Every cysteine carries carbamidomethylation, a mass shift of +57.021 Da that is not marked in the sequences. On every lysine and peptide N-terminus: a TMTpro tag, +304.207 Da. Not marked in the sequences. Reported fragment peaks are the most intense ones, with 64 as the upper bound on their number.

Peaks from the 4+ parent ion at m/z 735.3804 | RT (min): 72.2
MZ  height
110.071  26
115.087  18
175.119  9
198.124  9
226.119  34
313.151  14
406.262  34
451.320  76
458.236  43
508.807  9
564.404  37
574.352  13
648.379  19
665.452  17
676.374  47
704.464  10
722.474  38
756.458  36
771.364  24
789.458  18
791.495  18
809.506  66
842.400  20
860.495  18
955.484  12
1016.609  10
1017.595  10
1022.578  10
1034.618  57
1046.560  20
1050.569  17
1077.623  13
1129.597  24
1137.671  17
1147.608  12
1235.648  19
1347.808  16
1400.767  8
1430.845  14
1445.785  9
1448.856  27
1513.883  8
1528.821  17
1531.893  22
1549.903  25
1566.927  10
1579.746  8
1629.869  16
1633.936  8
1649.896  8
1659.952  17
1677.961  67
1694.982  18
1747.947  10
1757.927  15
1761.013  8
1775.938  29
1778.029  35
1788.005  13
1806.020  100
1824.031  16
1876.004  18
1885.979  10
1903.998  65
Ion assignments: y1 +R 175.119, y4 +PAD 458.236, y7 +PTD 771.364, y8 +A 842.400, y9 +L 955.484, y16 1579.746, b3 +FSH 676.374, b4 +L 789.458, b5 +A 860.495, b7 +AD 1046.560, b8 +T 1147.608, b8-H2O 1129.597, a3 648.379, Imm-H 110.071
Peptide call: FSHLAADTIVNGGATSHLAPTDPADR
Est. probability: 90%
Alternatives: none close
Mods: only the fixed ones
Calculated mass: 2937.4905 Da
Share of listed intensity explained: 20%
Bond coverage: 11 of 25
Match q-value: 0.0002
Precursor neutral mass: 2937.492 Da
Order not shown by the fragments: F1-H3, A6-D7, I9-V10, N11-H17, P20-D22, P23-D25

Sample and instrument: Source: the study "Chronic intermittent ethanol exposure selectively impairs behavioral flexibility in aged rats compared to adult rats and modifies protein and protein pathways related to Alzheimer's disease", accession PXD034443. Species of origin: Rattus norvegicus. Sample details: material: hippocampus; time: young adult (8 weeks old at start); tmt mix: ethanol gavage and water gavage rats; fraction: 3. Enzyme: trypsin. Mass spectrometer: Q Exactive HF.